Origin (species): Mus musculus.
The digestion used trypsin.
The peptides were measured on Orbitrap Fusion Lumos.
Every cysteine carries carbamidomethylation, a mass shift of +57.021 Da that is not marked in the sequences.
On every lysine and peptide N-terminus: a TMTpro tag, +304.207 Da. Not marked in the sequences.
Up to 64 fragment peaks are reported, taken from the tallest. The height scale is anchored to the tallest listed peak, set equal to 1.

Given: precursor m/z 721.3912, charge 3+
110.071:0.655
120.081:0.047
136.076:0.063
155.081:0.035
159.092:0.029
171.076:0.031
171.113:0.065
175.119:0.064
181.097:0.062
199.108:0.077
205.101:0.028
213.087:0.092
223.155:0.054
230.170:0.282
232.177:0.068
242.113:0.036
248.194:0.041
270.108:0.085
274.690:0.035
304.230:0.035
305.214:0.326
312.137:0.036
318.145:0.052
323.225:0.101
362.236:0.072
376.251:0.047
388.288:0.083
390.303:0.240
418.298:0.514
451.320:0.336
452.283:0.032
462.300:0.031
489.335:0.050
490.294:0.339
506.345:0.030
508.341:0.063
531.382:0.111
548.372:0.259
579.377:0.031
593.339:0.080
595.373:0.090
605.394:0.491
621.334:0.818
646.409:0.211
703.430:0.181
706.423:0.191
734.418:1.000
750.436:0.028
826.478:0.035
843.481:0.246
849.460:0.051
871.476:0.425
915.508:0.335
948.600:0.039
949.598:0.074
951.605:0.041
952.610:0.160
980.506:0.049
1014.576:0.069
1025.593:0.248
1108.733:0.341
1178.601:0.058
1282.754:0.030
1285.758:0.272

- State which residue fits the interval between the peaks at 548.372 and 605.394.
  Gap: 57.022 | Match: glycine (G) | Residue mass: 57.021

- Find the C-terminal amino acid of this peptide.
  Lysine (K).

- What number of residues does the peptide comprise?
  14 residues in total.

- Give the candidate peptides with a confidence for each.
  GQMLHIPTMEN[Deamidated]GPK
ID confidence: secure, 98%

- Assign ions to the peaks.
  immonium H at 110.071, int(GP) at 155.081, int(PT-CO) at 171.113, int(PT-H2O) at 181.097, int(PT) at 199.108, int(N[Deamidated]GP) at 270.108, y2²⁺ at 274.690, whole tag at 305.214, b1 at 362.236, y1 at 451.320, a2 at 462.300, b2 at 490.294, y2 at 548.372, a3 at 593.339, y3 at 605.394, b3 at 621.334, a4 at 706.423, b4 at 734.418, a5 at 843.481, y5 at 849.460, b5 at 871.476, y6 at 980.506, y8 at 1178.601

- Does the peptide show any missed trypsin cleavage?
  Missed sites: 0.

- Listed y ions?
  y1, y2, y3, y5, y6 and y8.